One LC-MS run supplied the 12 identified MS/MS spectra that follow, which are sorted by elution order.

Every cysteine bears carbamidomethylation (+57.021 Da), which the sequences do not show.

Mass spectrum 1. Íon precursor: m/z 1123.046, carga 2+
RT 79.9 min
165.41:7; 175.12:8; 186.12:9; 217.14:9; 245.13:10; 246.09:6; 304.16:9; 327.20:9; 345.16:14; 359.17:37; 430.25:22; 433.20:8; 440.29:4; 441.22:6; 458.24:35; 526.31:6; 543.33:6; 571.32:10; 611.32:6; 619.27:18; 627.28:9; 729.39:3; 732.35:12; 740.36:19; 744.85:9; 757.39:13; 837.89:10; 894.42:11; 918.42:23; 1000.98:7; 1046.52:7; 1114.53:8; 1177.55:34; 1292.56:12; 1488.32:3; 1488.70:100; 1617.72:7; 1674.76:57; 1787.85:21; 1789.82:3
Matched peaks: y13 1488.70 | y15 1674.76 | b3 359.17 | b4 458.24 | y10 1177.55 | y8 918.42 | a4 430.25 | y16 1787.85 | b7-NH3 740.36 | y5 619.27 | int MNV 345.16 | b7 757.39 | y11 1292.56 | y6 732.35 | y16++ 894.42 | y15++ 837.89 | b2 245.13 | b5 571.32 | a2 217.14 | y2 304.16 | int NVL 327.20 | y13++ 744.85 | int KG 186.12 | y1 175.12 | y3 433.20 | p-NH3++ 1114.53 | y18++ 1000.98 | y14 1617.72 | y9 1046.52 | int MN 246.09 | b4-NH3 441.22 | b6-NH3 611.32 | a5 543.33 | a7 729.39
Likeliest peptide: IMNVLGEPVDMKGEIGEEER
Assignment confidence: near certain
Modifications: none
Formula: C94H157N25O34S2
Calculated mass: 2244.0766 Da
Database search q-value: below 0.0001
Neutral mass: 2244.077 Da

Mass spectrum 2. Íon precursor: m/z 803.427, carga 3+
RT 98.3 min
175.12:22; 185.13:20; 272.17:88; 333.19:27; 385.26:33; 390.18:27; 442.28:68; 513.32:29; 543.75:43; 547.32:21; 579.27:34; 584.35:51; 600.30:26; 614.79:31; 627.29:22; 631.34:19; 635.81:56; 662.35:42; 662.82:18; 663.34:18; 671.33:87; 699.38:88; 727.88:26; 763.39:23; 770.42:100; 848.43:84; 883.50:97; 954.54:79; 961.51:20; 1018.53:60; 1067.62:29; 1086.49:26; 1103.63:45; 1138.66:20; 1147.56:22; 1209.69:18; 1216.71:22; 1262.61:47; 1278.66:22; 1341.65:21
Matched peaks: y8 770.42 | y9 883.50 | y2 272.17 | y7 699.38 | b13++ 671.33 | y10 954.54 | y4 442.28 | b12++ 635.81 | y6 584.35 | b10++ 543.75 | y3 385.26 | y11 1067.62 | y5 513.32 | b10 1086.49 | b11++ 600.30 | b14++ 727.88 | b15++ 763.39 | y1 175.12 | b13 1341.65 | int AL 185.13 | y12 1138.66 | y13 1209.69 | b13-NH3++ 662.82
Likeliest peptide: LSGQHNYTNALAALALADAAGLPR
Assignment confidence: near certain
Modifications: none
Formula: C105H170N32O33
Calculated mass: 2407.2608 Da
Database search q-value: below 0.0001
Neutral mass: 2407.259 Da
Likely interfering peptide: ETIDEGLWDTLSAR, 2+, precursor 803.39. Ions: y3 333.19 | y5 547.32 | y6 662.35 | y7 848.43 | y8 961.51 | y9 1018.53 | y11 1262.61

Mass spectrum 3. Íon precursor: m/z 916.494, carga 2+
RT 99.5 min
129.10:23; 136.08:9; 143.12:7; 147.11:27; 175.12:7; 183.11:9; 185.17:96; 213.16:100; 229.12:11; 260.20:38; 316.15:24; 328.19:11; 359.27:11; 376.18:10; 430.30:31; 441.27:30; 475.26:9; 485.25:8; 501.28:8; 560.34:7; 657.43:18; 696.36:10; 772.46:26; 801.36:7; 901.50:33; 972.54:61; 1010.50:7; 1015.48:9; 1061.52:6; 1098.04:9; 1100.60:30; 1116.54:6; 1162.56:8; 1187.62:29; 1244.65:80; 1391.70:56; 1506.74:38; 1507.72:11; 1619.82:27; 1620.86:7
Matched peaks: b2 213.16 | a2 185.17 | y12 1244.65 | y9 972.54 | y13 1391.70 | y14 1506.74 | y2 260.20 | y8 901.50 | y4 430.30 | y10 1100.60 | b4 441.27 | y11 1187.62 | y1 147.11 | y15 1619.82 | y7 772.46 | y1-H2O 129.10 | y6 657.43 | int VLD 328.19 | y3 359.27 | int LD 229.12 | int LDF 376.18 | y13++ 696.36 | int VLDF 475.26
Likeliest peptide: LVLDFGSQAEDNIAVLK
Assignment confidence: near certain
Modifications: none
Formula: C82H134N20O27
Calculated mass: 1830.9727 Da
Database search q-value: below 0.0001
Neutral mass: 1830.973 Da

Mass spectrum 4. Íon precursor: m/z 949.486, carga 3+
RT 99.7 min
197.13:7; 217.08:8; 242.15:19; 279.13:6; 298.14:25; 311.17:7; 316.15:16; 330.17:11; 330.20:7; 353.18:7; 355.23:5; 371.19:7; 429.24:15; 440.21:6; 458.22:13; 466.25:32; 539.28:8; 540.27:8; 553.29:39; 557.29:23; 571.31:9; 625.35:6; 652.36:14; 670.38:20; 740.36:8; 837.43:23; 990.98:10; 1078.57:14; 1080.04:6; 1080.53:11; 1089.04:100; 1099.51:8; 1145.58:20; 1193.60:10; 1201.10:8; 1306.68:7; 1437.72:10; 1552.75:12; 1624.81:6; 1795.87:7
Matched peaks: y21++ 1089.04 | y5 553.29 | y4 466.25 | b3-H2O 298.14 | b5 557.29 | y8 837.43 | b6 670.38 | y22++ 1145.58 | int LQ 242.15 | b3 316.15 | b4 429.24 | y6 652.36 | y10 1078.57 | int SELQ 458.22 | y14 1552.75 | y21-NH3++ 1080.53 | int SEL 330.17 | y11 1193.60 | y13 1437.72 | y19++ 990.98 | b5-NH3 540.27 | y23-NH3++ 1201.10 | int SE 217.08 | b5-H2O 539.28 | int ELQ 371.19 | y17 1795.87 | int PVN 311.17 | y12 1306.68 | int ELQ-H2O 353.18 | int PV 197.13 | y21-H2O++ 1080.04 | int LQI 355.23
Likeliest peptide: VSELQIPVNAGSVDMLDQLGQVSPGHR
Assignment confidence: near certain
Modifications: none
Formula: C121H200N36O41S
Calculated mass: 2845.4392 Da
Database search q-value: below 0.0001
Neutral mass: 2845.436 Da

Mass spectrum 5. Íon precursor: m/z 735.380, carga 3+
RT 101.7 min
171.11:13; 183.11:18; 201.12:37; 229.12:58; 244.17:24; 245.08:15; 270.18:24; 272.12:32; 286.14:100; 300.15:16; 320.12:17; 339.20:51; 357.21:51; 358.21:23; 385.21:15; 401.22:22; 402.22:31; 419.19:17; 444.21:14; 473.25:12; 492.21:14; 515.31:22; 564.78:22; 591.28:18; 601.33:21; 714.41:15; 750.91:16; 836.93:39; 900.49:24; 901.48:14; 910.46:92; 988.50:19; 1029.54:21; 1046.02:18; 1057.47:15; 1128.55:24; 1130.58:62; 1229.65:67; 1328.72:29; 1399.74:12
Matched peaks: b3 286.14 | y16++ 910.46 | y10 1229.65 | y9 1130.58 | b2 229.12 | a4 357.21 | y15++ 836.93 | a2 201.12 | int DGV 272.12 | y11 1328.72 | int AVV 270.18 | y2 244.17 | y7 900.49 | y3 358.21 | y5 601.33 | y8 1029.54 | y18++ 988.50 | y19++ 1046.02 | int FGD 320.12 | int DGVF 419.19 | y13++ 750.91 | y6 714.41 | b4 385.21 | int AV 171.11 | y12 1399.74
Likeliest peptide: IDGVFGDTAVVTEWLKDNPK
Assignment confidence: near certain
Modifications: none
Formula: C100H154N24O32
Calculated mass: 2203.1161 Da
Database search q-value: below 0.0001
Neutral mass: 2203.118 Da

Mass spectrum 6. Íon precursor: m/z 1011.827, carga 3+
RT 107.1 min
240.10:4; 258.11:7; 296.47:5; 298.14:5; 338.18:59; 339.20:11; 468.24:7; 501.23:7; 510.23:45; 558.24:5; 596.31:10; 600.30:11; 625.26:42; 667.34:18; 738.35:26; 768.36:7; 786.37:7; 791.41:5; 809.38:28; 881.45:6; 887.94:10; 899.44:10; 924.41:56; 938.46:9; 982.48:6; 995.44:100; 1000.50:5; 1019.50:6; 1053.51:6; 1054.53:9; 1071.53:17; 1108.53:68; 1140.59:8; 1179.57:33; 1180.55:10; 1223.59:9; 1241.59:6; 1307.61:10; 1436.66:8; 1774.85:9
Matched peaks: y9 995.44 | y10 1108.53 | y2 338.18 | y8 924.41 | y4 510.23 | y5 625.26 | y11 1179.57 | y7 809.38 | y6 738.35 | int PLQEQA 667.34 | b11 1071.53 | int PLQ 339.20 | b6 600.30 | y12 1307.61 | b9 899.44 | y22-NH3++ 1180.55 | y16++ 887.94 | int PLQEQ 596.31 | y16 1774.85 | y17++ 938.46 | y13 1436.66 | b5 501.23 | int EQ 258.11 | int PLQE 468.24 | b8 786.37 | b8-H2O 768.36 | b9-H2O 881.45 | b13-H2O 1241.59 | b10-H2O 982.48 | b11-H2O 1053.51 | b10 1000.50 | b3-H2O 298.14 | int EQ-H2O 240.10
Likeliest peptide: VSEQGVGELTASTPLQEQAIADALDGDYR
Assignment confidence: near certain
Modifications: none
Formula: C128H205N35O50
Calculated mass: 3032.4575 Da
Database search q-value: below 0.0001
Neutral mass: 3032.459 Da

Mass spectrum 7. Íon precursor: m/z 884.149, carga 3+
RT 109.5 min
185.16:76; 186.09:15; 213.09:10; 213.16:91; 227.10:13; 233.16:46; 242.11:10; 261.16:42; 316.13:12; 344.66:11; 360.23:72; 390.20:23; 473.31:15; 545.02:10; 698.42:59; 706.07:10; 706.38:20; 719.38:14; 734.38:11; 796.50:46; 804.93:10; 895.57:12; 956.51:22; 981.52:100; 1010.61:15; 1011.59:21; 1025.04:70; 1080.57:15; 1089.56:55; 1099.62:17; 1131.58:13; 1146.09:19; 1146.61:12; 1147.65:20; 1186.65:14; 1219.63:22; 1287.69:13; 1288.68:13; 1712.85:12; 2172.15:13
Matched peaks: y19++ 981.52 | b2 213.16 | a2 185.16 | b3 360.23 | y20++ 1025.04 | y21++ 1089.56 | int FL-CO 233.16 | y8 796.50 | int FL 261.16 | int FLE 390.20 | y23++ 1219.63 | y11 1147.65 | y22++ 1146.09 | b4 473.31 | y21-H2O++ 1080.57 | y10 1010.61 | y9 895.57 | int SPG 242.11
Likeliest peptide: IVFLESPGSITMEVHDVPAIVAAVR
Assignment confidence: very likely
Modifications: none
Formula: C120H196N30O35S
Calculated mass: 2649.4200 Da
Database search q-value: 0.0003
Neutral mass: 2649.425 Da

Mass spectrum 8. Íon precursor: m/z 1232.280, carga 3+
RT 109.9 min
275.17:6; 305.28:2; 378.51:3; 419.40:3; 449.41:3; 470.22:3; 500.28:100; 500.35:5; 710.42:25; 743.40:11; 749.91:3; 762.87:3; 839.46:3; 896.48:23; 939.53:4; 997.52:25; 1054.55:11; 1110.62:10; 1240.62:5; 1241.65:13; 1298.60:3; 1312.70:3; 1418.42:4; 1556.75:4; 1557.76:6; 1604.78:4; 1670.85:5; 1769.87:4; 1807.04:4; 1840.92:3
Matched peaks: y4 500.28 | y9 997.52 | y6 710.42 | y8 896.48 | y11 1241.65 | b7 743.40 | b10 1054.55 | y10 1110.62 | y2 275.17 | y14 M+1 1557.76 | b12 1240.62 | y14 1556.75 | b9 939.53 | y12 1312.70 | y7 839.46 | b5-H2O 470.22
Likeliest peptide: LTTGDRVPVDGEITQGEAWLDEAMLTGEPIPQQK
Assignment confidence: very likely
Modifications: none
Formula: C160H256N42O56S
Calculated mass: 3693.8196 Da
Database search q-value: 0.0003
Neutral mass: 3693.818 Da

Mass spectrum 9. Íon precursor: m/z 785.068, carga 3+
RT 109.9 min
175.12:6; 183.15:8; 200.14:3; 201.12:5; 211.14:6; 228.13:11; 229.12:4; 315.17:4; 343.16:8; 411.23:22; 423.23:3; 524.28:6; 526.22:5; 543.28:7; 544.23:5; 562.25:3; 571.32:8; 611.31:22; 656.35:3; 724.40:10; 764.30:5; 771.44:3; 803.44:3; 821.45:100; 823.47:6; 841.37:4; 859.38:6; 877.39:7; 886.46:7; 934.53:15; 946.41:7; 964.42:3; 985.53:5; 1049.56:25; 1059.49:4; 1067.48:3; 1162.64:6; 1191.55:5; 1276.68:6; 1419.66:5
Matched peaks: y7 821.45 | y9 1049.56 | y7++ 411.23 | y5 611.31 | y8 934.53 | int LN 228.13 | y6 724.40 | int NLD 343.16 | int LP-CO 183.15 | b10 877.39 | b11-H2O 946.41 | y1 175.12 | y4 524.28 | y11 1276.68 | b10-H2O 859.38 | int LP 211.14 | y10 1162.64 | b15 1419.66 | int IS 201.12 | b9 764.30 | b13 1191.55 | int DI 229.12 | b12-H2O 1059.49 | int SLN 315.17 | int LN-CO 200.14 | y7-H2O 803.44 | y3 423.23 | b7 562.25 | b11 964.42
Likeliest peptide: SGGSSSVSDISLNLDLPLSTTFR
Assignment confidence: near certain
Modifications: none
Formula: C100H165N27O38
Calculated mass: 2352.1809 Da
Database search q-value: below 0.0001
Neutral mass: 2352.182 Da

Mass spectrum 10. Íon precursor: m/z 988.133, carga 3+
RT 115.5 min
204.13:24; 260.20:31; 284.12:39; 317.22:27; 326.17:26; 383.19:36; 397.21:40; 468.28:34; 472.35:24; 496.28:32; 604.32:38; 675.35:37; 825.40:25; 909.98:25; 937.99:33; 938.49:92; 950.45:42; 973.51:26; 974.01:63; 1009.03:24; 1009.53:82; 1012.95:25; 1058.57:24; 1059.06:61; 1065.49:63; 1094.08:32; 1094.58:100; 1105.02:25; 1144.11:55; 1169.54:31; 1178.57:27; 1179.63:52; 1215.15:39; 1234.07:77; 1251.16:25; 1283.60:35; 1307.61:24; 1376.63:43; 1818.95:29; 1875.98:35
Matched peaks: b9 938.49 | y22++ 1234.07 | y10 1065.49 | y25++ 1376.63 | b4 397.21 | int PDA 284.12 | y6 604.32 | int PDAV 383.19 | y23++ 1283.60 | a5 468.28 | b5 496.28 | y21++ 1169.54 | y3 317.22 | y11 1178.57 | b3 326.17 | y18++ 1012.95 | b8 825.40 | y20++ 1105.02 | y2 204.13 | y12 1307.61
Likeliest peptide: LPDAVEEAIEAEMEKEISCVDSAELGK
Assignment confidence: near certain
Modifications: only the fixed ones
Formula: C124H204N30O49S2
Calculated mass: 2961.3835 Da
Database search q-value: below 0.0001
Neutral mass: 2961.377 Da

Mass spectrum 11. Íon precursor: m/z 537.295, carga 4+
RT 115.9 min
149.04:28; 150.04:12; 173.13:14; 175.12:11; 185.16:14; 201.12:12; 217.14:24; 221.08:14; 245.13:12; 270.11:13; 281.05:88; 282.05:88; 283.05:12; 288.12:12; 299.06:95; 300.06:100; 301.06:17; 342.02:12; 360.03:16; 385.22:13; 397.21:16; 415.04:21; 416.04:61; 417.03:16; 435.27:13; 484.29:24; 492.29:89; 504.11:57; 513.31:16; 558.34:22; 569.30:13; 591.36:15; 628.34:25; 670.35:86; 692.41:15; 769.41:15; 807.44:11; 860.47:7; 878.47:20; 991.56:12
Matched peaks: y4 492.29 | b6 670.35 | b4 484.29 | y8 878.47 | y5 591.36 | y6 692.41 | b7 769.41 | b3 385.22 | b11-H2O++ 569.30 | y3 435.27 | int GET-H2O 270.11 | y9 991.56 | int GET 288.12 | y7 807.44 | y1 175.12 | y8-H2O 860.47
Likeliest peptide: RIDVADVGETVLADTVGFIR
Assignment confidence: near certain
Modifications: none
Formula: C94H156N26O31
Calculated mass: 2145.1430 Da
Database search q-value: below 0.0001
Neutral mass: 2145.151 Da

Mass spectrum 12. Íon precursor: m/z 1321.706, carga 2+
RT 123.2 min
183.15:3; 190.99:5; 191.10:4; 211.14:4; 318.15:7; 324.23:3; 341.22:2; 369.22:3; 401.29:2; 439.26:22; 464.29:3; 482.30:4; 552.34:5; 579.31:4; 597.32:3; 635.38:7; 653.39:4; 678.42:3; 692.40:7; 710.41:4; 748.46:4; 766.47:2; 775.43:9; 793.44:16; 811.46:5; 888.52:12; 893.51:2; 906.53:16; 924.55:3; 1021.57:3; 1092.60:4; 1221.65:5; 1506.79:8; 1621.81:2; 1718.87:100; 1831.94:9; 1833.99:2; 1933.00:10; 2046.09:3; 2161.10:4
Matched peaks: y14 1718.87 | int PLLD 439.26 | b9-H2O 906.53 | b8-H2O 793.44 | y16 1933.00 | y15 1831.94 | y12 1506.79 | b7-H2O 692.40 | int PLLDL 552.34 | b8 811.46 | y10 1221.65 | b6-H2O 579.31 | b7 710.41 | y9 1092.60 | b5 482.30 | int PL 211.14 | y18 2161.10 | int PLLDLT 653.39 | b4 369.22 | b9 924.55 | int PL-CO 183.15 | int PLL 324.23 | b5-H2O 464.29 | y17 2046.09 | b6 597.32 | y8 1021.57 | y7 893.51 | a4 341.22 | y3 401.29 | y13 1621.81
Likeliest peptide: GTPLLDLTIPDWVEAQSEYLLLR
Assignment confidence: near certain
Modifications: none
Formula: C122H192N28O37
Calculated mass: 2641.4003 Da
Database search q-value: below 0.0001
Neutral mass: 2641.397 Da

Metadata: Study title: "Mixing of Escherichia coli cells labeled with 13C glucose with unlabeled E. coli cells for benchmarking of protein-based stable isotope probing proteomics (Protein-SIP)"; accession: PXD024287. The sample originates from Escherichia coli. Sample conditions: strain: K-12; material: cell pellet; medium: M9 minimal medium with glucose. The digestion used trypsin. Fragment spectra were generated by HCD and measured on Q Exactive Plus.